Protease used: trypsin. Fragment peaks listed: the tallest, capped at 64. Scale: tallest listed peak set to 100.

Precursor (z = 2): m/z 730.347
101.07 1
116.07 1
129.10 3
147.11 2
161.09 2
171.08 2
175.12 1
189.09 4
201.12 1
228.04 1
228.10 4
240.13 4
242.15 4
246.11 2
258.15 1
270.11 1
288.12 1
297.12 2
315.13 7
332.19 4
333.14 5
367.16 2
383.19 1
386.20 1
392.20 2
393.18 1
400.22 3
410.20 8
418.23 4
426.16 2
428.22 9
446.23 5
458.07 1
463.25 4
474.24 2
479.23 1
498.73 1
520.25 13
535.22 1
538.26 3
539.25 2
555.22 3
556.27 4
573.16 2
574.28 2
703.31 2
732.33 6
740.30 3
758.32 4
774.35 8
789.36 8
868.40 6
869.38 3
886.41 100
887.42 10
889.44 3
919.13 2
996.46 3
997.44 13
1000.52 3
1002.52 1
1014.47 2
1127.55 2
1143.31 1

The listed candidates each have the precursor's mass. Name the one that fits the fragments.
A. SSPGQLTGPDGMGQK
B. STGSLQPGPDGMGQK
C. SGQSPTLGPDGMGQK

Result: B, STGSLQPGPDGMGQK. For the b and y ions, the match counts are 6 for A, 13 for B and 6 for C.

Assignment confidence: 98%
What each peak is: immonium Q = 101.07, y(1)-H2O = 129.10, y(1) = 147.11, a(2) = 161.09, b(2)-H2O = 171.08, b(2) = 189.09, SL internal = 201.12, b(3)-H2O = 228.10, LQ internal = 242.15, b(3) = 246.11, y(2)-NH3 = 258.15, GPD internal = 270.11, b(4)-H2O = 315.13, y(3) = 332.19, b(4) = 333.14, PGPD internal = 367.16, GSLQ internal = 386.20, a(5) = 418.23, b(5)-H2O = 428.22, b(5) = 446.23, y(10)-H2O++ = 498.73, y(5) = 520.25, PGPDGM internal = 555.22, b(6)-H2O = 556.27, b(6) = 574.28, y(7) = 732.33, y(8) = 789.36, y(9)-H2O = 868.40, y(9)-NH3 = 869.38, y(9) = 886.41, y(10)-H2O = 996.46, y(10) = 1014.47, y(11) = 1127.55